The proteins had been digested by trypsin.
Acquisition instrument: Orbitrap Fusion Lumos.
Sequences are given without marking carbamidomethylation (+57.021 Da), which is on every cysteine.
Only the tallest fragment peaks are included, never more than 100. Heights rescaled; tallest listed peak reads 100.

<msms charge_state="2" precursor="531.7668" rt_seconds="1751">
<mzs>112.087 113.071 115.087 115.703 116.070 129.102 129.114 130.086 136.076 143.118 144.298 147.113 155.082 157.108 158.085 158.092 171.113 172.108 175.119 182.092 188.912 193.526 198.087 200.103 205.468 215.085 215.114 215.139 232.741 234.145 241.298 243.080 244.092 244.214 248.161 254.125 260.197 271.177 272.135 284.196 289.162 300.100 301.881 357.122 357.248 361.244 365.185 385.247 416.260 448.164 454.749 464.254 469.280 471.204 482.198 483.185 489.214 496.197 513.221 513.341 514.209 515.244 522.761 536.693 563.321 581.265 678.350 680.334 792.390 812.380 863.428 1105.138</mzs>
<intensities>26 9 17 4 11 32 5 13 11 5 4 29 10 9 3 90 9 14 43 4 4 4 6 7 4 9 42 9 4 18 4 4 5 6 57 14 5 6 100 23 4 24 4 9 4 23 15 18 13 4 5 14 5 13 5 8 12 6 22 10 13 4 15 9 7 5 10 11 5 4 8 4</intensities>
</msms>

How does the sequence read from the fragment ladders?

Neutral mass 1061.519 Da (precursor m/z 531.7668, 2+).

From a start of water plus a proton (19.018), the y ions read from the C-terminal end:
y1 147.113: +128.095 = K
y2 234.145: +87.032 = S
y3 365.185: +131.040 = M
y4 464.254: +99.069 = V
y5 563.321: +99.067 = V
y6 678.350: +115.029 = D
y7 792.390: +114.040 = N
y8 863.428: +71.038 = A
Whole peptide (MH+) minus the last y ion: 199.10 = tentatively A + Q, order unknown

Reading, N- to C-terminus: (199.10 Da)ANDVVMSK (unresolved stretches are given as masses).

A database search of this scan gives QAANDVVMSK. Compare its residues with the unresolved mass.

199.10: QA, 199.096 by calculation
The peptide's calculated mass is 1061.518 Da.

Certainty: secure
Marked peaks: 129.10 -> y1-18; 130.09 -> y1-17; 147.11 -> y1; 172.11 -> a2; 182.09 -> b2-18; 200.10 -> b2; 234.15 -> y2; 365.19 -> y3; 464.25 -> y4; 482.20 -> b5-18; 483.19 -> b5-17; 522.76 -> prec-18^2; 563.32 -> y5; 581.27 -> b6-18; 678.35 -> y6; 680.33 -> b7-18; 792.39 -> y7; 863.43 -> y8